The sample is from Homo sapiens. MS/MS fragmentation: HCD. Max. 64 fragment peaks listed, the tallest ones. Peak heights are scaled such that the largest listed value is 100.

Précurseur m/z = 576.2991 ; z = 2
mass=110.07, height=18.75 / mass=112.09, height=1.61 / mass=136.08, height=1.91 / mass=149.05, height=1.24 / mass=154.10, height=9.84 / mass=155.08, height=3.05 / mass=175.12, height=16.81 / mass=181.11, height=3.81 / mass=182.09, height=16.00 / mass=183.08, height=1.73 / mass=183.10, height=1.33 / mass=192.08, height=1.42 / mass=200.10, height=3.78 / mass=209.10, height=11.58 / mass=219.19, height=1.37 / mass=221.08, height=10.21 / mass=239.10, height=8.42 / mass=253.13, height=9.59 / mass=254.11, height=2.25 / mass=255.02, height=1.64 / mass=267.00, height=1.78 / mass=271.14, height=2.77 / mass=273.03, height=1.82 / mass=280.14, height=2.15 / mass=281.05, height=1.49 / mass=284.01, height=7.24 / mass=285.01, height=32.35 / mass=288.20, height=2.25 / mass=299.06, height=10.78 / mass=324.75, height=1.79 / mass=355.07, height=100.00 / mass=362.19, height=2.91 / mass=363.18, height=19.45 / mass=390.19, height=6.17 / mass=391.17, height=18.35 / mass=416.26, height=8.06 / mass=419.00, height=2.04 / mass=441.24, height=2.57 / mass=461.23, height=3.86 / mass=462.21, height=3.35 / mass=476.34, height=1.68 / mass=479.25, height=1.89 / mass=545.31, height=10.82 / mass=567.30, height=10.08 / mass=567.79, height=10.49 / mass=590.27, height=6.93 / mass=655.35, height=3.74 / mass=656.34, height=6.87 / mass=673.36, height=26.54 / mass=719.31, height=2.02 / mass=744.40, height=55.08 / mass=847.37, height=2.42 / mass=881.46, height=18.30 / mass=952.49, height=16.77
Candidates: {"QAAHAQEQIR": "99%"}
Error: -0.6 ppm | Bond coverage: 8 of 9 | From protein: Alpha-S1-casein (CSN1S1, P47710) | Residues: 115-124 | Precursor neutral mass: 1150.584 Da | Residues whose order the peaks leave open: Q1-A2
Peak assignments: 110.07 (imm. H), 112.09 (imm. R-NH3), 175.12 (y1), 181.11 (int. AH-CO), 182.09 (b2-H2O), 183.08 (b2-NH3), 183.10 (b2-H2O 13C), 200.10 (b2), 209.10 (int. AH), 253.13 (b3-H2O), 254.11 (b3-NH3), 271.14 (b3), 280.14 (int. AAH), 288.20 (y2), 390.19 (b4-H2O), 391.17 (b4-NH3), 416.26 (y3), 441.24 (y7++), 461.23 (b5-H2O), 462.21 (b5-NH3), 545.31 (y4), 567.30 (parent-H2O++), 567.79 (parent-NH3++), 590.27 (b6-NH3), 655.35 (y5-H2O), 656.34 (y5-NH3), 673.36 (y5), 719.31 (b7-NH3), 744.40 (y6), 847.37 (b8-NH3), 881.46 (y7), 952.49 (y8)